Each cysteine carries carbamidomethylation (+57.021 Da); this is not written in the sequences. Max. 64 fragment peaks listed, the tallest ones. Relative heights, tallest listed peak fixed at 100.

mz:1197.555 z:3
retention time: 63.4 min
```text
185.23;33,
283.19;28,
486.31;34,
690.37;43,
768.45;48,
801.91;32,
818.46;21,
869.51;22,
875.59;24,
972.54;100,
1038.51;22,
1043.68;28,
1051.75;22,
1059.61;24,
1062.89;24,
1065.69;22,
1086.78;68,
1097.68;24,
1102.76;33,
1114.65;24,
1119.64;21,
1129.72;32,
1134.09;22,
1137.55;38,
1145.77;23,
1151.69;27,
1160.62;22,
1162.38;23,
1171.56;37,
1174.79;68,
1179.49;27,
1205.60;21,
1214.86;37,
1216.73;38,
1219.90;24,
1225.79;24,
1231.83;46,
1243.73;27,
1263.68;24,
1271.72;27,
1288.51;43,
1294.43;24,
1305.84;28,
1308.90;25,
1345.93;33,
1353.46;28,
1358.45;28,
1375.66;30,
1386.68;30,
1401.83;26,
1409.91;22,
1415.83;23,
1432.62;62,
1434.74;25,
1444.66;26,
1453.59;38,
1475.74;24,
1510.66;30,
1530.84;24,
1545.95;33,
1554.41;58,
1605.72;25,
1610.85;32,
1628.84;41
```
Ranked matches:
- VIGTLSNSQDFLEHFNCPVGSAMNPGKPCEVW (prob. 99%)
Modified residues: only the fixed ones; Calculated monoisotopic mass: 3589.6428 Da; Matched intensity: 36%; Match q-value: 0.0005; Protein: endothelin-converting enzyme 1 (ECE2, A0ABM5G414); Position in protein: 735-766; Neutral mass: 3589.643 Da; Order not fixed by the main ion series: V1-T4, S8-Q9, D10-F11, L12-C17, P18-V19, S21-N24, P28-V31
Peak identities:
  185.23 a2
  690.37 y5
  818.46 y6
  875.59 y7
  972.54 y8
  1129.72 b31³⁺
  1214.86 y21²⁺
  1271.72 y11-NH3
  1288.51 y11 or y22²⁺
  1345.93 y23²⁺
  1375.66 y12
  1386.68 b13-H2O or b26²⁺
  1432.62 y13
  1444.66 y25-H2O²⁺
  1453.59 y25²⁺
  1510.66 y26²⁺
  1554.41 y27²⁺
  1610.85 y28²⁺
  1628.84 y15

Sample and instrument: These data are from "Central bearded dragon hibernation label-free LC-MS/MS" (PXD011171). Origin (species): Pogona vitticeps. Tissue homogenized in RIPA buffer with protease inhibitors, trypsin digestion, nanoLC C18 60 min gradient, Orbitrap Fusion Lumos positive DDA, HCD with ion-trap MS2, label-free quantification, Mascot search. Digestion enzyme: trypsin. Mass spectrometer: Orbitrap Fusion Lumos. Fragment tolerance: 0.5 m/z.